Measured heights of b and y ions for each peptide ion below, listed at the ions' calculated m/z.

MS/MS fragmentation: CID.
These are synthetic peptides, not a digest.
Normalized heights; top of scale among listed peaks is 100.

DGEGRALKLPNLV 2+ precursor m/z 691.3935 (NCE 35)
442.266=27 <y4>
470.764=3 <b9 2+>
515.221=3 <b5>
519.291=4 <b10 2+>
540.848=21 <y10 2+>
555.350=11 <y5>
576.312=11 <b11 2+>
586.258=3 <b6>
632.854=23 <b12 2+>
633.880=100 <y12 2+>
683.445=6 <y6>
699.342=17 <b7>
796.529=1 <y7>
827.437=24 <b8>
867.566=2 <y8>
940.521=55 <b9>
1037.574=1 <b10>

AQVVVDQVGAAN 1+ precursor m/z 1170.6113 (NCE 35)
398.240=1 <b4>
497.308=4 <b5>
559.283=4 <y6>
612.335=3 <b6>
674.310=4 <y7>
740.394=13 <b7>
773.379=4 <y8>
839.462=42 <b8>
872.447=3 <y9>
896.484=9 <b9>
967.521=48 <b10>
971.516=2 <y10>
1038.558=100 <b11>

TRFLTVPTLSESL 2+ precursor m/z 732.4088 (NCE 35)
219.134=2 <y2>
348.177=1 <y3>
435.209=5 <y4>
515.308=1 <b9 2+>
518.309=7 <b4>
548.293=4 <y5>
558.824=2 <b10 2+>
619.356=11 <b5>
623.346=5 <b11 2+>
649.340=3 <y6>
666.862=13 <b12 2+>
718.425=96 <b6>
746.393=100 <y7>
815.477=2 <b7>
845.461=11 <y8>
916.525=8 <b8>
946.509=6 <y9>
1029.609=29 <b9>
1116.641=9 <b10>
1206.662=3 <y11>
1245.684=11 <b11>

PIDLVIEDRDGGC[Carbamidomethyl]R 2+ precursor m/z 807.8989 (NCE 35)
326.171=22 <b3>
335.150=2 <y2>
392.171=2 <y3>
418.177=4 <y7 2+>
439.255=20 <b4>
449.193=82 <y4>
538.324=21 <b5>
539.241=9 <y9 2+>
564.219=18 <y5>
583.806=4 <b10 2+>
588.775=5 <y10 2+>
612.317=5 <b11 2+>
640.828=3 <b12 2+>
645.317=100 <y11 2+>
651.408=10 <b6>
702.830=37 <y12 2+>
720.321=36 <y6>
759.372=6 <y13 2+>
780.450=20 <b7>
835.348=9 <y7>
895.477=23 <b8>
964.390=2 <y8>
1051.578=6 <b9>
1077.474=4 <y9>
1166.605=83 <b10>
1223.627=2 <b11>
1404.654=1 <y12>
1440.679=6 <b13>

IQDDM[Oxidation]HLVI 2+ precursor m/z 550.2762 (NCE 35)
231.170=4 <y2>
242.150=7 <b2>
344.254=1 <y3>
357.177=3 <b3>
429.705=2 <y7 2+>
435.195=23 <b7 2+>
472.204=8 <b4>
481.313=1 <y4>
484.729=100 <b8 2+>
493.734=21 <y8 2+>
628.349=4 <y5>
743.376=2 <y6>
756.298=2 <b6>
858.403=22 <y7>
869.382=10 <b7>
968.451=9 <b8>
986.461=2 <y8>

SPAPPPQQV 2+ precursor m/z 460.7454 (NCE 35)
185.092=8 <b2>
246.145=40 <y2>
256.129=30 <b3>
353.182=25 <b4>
374.203=5 <y3>
450.235=33 <b5>
471.256=25 <y4>
547.287=8 <b6>
568.309=25 <y5>
665.362=40 <y6>
675.346=100 <b7>
803.405=65 <b8>

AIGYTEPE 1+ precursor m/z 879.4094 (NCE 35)
374.156=4 <y3>
405.213=2 <b4>
475.203=3 <y4>
506.261=4 <b5>
635.304=100 <b6>
638.267=2 <y5>
695.288=7 <y6>
732.356=14 <b7>
808.372=3 <y7>

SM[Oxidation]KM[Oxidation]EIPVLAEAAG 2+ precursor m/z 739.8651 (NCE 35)
347.156=3 <y4>
363.170=1 <b3>
418.193=6 <y5>
510.205=13 <b4>
531.277=12 <y6>
566.791=10 <b10 2+>
622.831=4 <y12 2+>
630.346=2 <y7>
631.312=29 <b11 2+>
639.248=6 <b5>
666.831=85 <b12 2+>
696.349=2 <y13 2+>
702.349=78 <b13 2+>
727.398=79 <y8>
752.332=100 <b6>
840.483=5 <y9>
849.384=2 <b7>
948.453=23 <b8>
1061.537=22 <b9>
1116.561=1 <y11>
1132.574=14 <b10>
1244.656=3 <y12>
1261.617=5 <b11>

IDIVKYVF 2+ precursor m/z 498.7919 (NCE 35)
166.086=34 <y1>
229.118=34 <b2>
265.155=10 <y2>
278.660=3 <y4 2+>
328.194=5 <y5 2+>
342.202=19 <b3>
366.718=3 <b6 2+>
384.736=14 <y6 2+>
416.252=10 <b7 2+>
428.218=7 <y3>
441.271=16 <b4>
442.250=17 <y7 2+>
556.313=21 <y4>
569.366=2 <b5>
655.381=52 <y5>
732.429=14 <b6>
768.465=70 <y6>
831.497=100 <b7>
883.492=9 <y7>

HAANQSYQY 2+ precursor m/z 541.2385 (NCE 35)
182.081=30 <y1>
280.140=2 <b3>
305.141=2 <b6 2+>
310.140=47 <y2>
386.672=42 <b7 2+>
394.183=6 <b4>
450.702=53 <b8 2+>
473.203=19 <y3>
522.242=26 <b5>
560.235=14 <y4>
609.274=33 <b6>
688.294=6 <y5>
772.337=76 <b7>
900.396=100 <b8>